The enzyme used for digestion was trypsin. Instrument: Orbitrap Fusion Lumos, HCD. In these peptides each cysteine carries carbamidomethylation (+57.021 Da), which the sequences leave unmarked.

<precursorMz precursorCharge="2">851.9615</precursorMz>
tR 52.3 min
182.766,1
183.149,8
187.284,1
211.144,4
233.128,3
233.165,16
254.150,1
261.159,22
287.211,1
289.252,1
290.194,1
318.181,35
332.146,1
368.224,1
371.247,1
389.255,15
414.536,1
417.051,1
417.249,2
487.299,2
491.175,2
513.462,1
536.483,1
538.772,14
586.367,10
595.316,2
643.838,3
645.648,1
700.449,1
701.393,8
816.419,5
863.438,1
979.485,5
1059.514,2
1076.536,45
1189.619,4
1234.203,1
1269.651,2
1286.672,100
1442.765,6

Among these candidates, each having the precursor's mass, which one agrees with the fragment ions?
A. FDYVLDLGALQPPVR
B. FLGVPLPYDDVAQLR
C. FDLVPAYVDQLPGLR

Option B.

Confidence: 0.99
Peaks accounted for: int(PL-CO) 183.149, int(PL) 211.144, a2 233.165, int(GVP) 254.150, b2 261.159, b3 318.181, a4 389.255, b4 417.249, y4 487.299, int(PYDD) 491.175, y9 2+ 538.772, y5 586.367, y10 2+ 595.316, y11 2+ 643.838, y6 701.393, y7 816.419, y8 979.485, y9-NH3 1059.514, y9 1076.536, y10 1189.619, b12-H2O 1269.651, y11 1286.672, y13 1442.765